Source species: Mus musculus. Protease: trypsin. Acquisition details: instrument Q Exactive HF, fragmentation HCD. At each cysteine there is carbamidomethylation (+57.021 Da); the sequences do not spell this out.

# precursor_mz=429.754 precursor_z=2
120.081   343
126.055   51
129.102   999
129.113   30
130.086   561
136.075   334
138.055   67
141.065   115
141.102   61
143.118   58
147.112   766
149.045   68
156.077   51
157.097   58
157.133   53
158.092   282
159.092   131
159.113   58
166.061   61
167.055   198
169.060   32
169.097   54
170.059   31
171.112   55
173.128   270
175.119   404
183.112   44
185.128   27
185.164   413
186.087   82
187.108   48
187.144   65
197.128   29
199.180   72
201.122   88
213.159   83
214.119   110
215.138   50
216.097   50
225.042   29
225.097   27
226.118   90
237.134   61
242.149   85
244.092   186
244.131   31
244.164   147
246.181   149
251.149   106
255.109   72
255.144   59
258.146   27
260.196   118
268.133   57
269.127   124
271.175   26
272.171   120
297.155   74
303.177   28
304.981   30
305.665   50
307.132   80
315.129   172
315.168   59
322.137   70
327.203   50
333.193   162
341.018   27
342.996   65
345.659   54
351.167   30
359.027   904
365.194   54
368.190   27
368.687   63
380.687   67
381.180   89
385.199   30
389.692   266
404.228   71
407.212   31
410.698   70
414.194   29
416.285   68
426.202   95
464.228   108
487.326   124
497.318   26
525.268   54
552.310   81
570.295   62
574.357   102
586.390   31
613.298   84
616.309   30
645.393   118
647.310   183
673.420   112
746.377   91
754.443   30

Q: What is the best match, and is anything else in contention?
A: NASVAGLVK (0.99)

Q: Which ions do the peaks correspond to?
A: 147.112 = y1, 246.181 = y2, 416.285 = y4, 487.326 = y5, 244.164 = y5++, 586.390 = y6, 673.420 = y7, 186.087 = b2, 129.102 = y1-H2O, 130.086 = y1-NH3, 169.060 = b2-NH3, 255.109 = b3-H2O, 426.202 = b5-NH3, 158.092 = a2, 242.149 = AGL internal, 258.146 = ASV internal, 315.168 = SVAG internal